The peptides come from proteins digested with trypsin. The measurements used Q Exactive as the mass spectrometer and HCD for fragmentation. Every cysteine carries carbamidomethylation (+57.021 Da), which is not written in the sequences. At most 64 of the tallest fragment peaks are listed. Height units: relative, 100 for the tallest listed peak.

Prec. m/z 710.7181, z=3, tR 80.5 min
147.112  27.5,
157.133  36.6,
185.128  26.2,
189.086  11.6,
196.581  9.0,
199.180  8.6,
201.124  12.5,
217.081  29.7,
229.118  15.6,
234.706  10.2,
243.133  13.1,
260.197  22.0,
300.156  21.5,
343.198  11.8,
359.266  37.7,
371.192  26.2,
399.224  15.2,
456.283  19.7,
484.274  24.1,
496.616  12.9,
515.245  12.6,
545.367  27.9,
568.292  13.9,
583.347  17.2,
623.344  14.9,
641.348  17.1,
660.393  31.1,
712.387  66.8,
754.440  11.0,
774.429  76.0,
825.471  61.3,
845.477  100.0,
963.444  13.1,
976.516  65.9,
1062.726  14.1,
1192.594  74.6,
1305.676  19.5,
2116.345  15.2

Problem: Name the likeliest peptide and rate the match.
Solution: LAEGIVELISEMANDSVVIK
Confidence: confident

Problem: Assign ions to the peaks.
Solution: 147.112 y1; 157.133 a2; 185.128 b2; 189.086 internal SE-28; 201.124 internal IS; 217.081 internal SE; 229.118 internal VE; 243.133 internal EL; 260.197 y2; 300.156 internal EGI; 343.198 a4; 359.266 y3; 371.192 b4; 399.224 internal EGIV; 456.283 a5; 484.274 b5; 545.367 y5; 583.347 b6; 660.393 y6; 712.387 b7; 774.429 y7; 825.471 b8; 845.477 y8; 976.516 y9; 1192.594 y11; 1305.676 y12

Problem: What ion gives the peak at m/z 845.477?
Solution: The peak at m/z 845.477 is assigned to y8, which represents the last 8 residues (ANDSVVIK), charge 1+.

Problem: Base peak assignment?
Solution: The m/z 845.477 peak is y8, meaning the last 8 residues (ANDSVVIK), charge 1+.